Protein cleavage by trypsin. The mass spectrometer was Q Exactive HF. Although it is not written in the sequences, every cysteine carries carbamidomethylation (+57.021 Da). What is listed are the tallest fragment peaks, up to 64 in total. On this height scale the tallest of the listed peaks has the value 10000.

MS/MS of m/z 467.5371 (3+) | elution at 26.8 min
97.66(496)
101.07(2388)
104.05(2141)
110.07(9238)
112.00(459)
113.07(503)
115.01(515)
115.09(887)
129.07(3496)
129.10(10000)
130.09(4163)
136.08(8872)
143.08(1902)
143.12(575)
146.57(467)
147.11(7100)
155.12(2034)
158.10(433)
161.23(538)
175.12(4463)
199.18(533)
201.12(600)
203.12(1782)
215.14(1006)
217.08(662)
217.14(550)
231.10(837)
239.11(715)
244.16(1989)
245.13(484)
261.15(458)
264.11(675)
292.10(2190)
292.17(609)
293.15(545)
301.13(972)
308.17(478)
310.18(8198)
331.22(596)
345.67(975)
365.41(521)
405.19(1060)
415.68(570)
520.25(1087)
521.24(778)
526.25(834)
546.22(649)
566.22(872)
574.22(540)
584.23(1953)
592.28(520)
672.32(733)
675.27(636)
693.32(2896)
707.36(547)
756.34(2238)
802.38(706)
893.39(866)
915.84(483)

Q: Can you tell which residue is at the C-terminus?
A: That is lysine (K).

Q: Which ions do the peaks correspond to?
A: 101.07 -> a2 | 110.07 -> immonium H | 129.07 -> b2 | 129.10 -> y1-H2O | 130.09 -> y1-NH3 | 136.08 -> immonium Y | 147.11 -> y1 | 217.08 -> int. DT | 231.10 -> int. TE | 239.11 -> int. HT | 292.17 -> y2-H2O | 293.15 -> y2-NH3 | 301.13 -> int. YH | 310.18 -> y2 | 526.25 -> y4 | 756.34 -> y6 | 893.39 -> y7

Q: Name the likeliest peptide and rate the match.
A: AGDTYHTETDYK
Match probability: 99%

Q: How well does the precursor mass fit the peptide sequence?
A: The expected m/z is 467.5370, making the error +0.2 ppm.